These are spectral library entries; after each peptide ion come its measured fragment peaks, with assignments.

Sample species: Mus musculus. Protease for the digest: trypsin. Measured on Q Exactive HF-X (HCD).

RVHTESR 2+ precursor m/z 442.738
70.066	34	?
72.081	41	imm(V)
84.081	50	?
86.097	10	?
88.040	16	?
89.060	18	?
110.072	55	imm(H)
112.087	20	imm(R-NH3)
129.103	40	?
157.109	16	y(1)-H2O
175.119	45	y(1)
186.124	52	?
211.156	18	?
215.906	40	?
239.095	29	?
244.166	30	?
245.125	12	y(2)-NH3
262.151	100	y(2)
315.154	11	y(5)++
387.216	14	?
390.193	10	?
393.234	9	b(3)
434.226	58	parent-NH3++
580.756	9	?
606.295	8	b(5)-NH3
623.328	46	b(5)
629.300	9	y(5)
652.315	11	?
653.309	9	?
728.372	10	y(6)
773.424	11	?
Match confidence: 98%

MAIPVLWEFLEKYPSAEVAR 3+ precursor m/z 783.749
169.133	50	int PV-CO
175.090	49	a(2)
175.119	33	y(1)
183.149	20	?
197.129	60	int PV
199.180	17	?
203.085	100	b(2)
214.154	32	?
219.080	26	?
242.150	30	?
243.131	24	?
247.075	36	?
310.213	32	int IPV
316.168	19	b(3)
575.307	23	y(10)++
586.332	86	?
597.799	32	?
696.360	21	y(12)-H2O++
714.391	51	?
729.388	89	y(7)
785.447	33	?
809.440	28	?
813.458	40	?
863.435	28	?
892.446	49	y(8)
919.471	36	y(15)++
926.526	19	?
928.499	27	?
946.500	24	?
1009.551	34	?
1017.540	97	y(17)++
1020.553	33	y(9)
1080.598	38	?
1148.599	32	?
1149.605	93	y(10)
1198.644	18	?
1209.632	26	?
1262.681	24	y(11)
1287.678	19	?
1409.720	18	y(12)
Match confidence: 99%

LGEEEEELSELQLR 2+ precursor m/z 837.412
120.081	100	?
129.102	68	?
136.076	57	?
171.113	46	b(2)
175.119	66	y(1)
187.071	33	int GE
201.124	14	int LS
226.119	17	?
241.082	23	int EE-H2O
245.076	13	?
259.092	38	int EE
288.203	19	y(2)
300.155	23	b(3)
316.113	22	int GEE
370.123	13	int EEE-H2O
388.136	17	int EEE
411.184	12	b(4)-H2O
416.262	19	y(3)
429.192	14	?
445.156	12	int GEEE
529.346	26	y(4)
540.227	23	b(5)-H2O
597.334	17	?
639.285	15	?
657.374	19	?
658.391	28	y(5)
660.311	11	?
745.420	97	y(6)
761.358	11	?
858.505	68	y(7)
914.451	18	?
934.451	10	?
987.544	61	y(8)
1011.406	16	?
1033.073	16	?
1033.588	14	?
1065.958	14	?
1116.591	56	y(9)
1245.633	38	y(10)
1374.682	20	y(11)
Match confidence: 99%